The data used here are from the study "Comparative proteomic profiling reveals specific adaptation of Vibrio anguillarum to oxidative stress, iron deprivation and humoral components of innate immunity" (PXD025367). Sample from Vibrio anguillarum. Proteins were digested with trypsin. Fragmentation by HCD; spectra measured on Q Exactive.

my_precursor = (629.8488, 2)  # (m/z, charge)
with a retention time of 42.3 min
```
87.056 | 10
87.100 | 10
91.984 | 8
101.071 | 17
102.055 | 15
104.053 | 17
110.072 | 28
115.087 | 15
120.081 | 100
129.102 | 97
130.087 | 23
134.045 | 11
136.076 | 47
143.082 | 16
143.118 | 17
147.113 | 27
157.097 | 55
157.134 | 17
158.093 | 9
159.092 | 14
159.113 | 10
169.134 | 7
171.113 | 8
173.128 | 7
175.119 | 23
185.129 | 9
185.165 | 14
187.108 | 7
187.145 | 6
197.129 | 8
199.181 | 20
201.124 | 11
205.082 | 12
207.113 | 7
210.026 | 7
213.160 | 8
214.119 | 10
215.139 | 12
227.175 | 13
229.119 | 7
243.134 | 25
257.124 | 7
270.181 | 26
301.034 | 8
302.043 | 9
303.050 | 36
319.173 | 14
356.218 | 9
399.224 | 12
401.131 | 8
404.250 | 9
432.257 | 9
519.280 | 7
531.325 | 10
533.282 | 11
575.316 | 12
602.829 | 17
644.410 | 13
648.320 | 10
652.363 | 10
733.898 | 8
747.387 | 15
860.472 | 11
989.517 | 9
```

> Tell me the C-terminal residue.
Lysine, symbol K.

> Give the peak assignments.
102.055 is immonium E | 129.102 is a1 | 130.087 is y1-NH3 | 147.113 is y1 | 157.097 is b1 | 270.181 is b2 | 356.218 is int. LEL | 399.224 is b3 | 404.250 is y3 | 519.280 is y4 | 648.320 is y5 | 747.387 is y6 | 860.472 is y7 | 989.517 is y8

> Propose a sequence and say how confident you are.
(carb)-LLELVEDKEK - very likely

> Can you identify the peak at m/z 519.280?
m/z: 519.280 | Ion: y4 | Description: the last 4 residues (DKEK), charge 1+